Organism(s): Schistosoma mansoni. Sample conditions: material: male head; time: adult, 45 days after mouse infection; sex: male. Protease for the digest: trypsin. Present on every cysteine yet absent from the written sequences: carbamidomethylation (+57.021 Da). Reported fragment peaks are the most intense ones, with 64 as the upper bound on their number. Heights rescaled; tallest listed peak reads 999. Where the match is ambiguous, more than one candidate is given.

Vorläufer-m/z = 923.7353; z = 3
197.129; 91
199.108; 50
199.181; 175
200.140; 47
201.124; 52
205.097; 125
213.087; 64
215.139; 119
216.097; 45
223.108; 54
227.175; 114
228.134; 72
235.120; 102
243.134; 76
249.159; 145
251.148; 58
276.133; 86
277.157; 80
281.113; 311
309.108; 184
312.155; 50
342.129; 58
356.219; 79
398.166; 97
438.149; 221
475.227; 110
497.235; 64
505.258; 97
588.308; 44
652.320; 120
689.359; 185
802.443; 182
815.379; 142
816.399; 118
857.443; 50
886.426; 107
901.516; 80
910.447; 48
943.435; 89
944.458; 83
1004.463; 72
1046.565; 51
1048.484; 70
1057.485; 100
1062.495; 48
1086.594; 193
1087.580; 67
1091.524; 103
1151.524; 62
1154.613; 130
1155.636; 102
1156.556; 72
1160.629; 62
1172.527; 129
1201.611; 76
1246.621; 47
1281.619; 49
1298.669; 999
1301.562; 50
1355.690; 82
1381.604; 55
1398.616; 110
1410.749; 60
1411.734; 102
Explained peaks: 505.258: y4 | 652.320: y5 | 815.379: y6 | 886.426: y7 | 943.435: y8 | 1057.485: y9 | 1172.527: y10 | 1301.562: y11 | 1398.616: y12 | 205.097: b2 | 276.133: b3 | 1048.484: b9 | 1381.604: y12-NH3
Top candidate: GFAMLDIHYCYPEDNGAYFCVAR - high
Mods: only the fixed ones; Elemental formula: C124H173N31O36S3; Matched intensity: 18%; Measured neutral mass: 2768.184 Da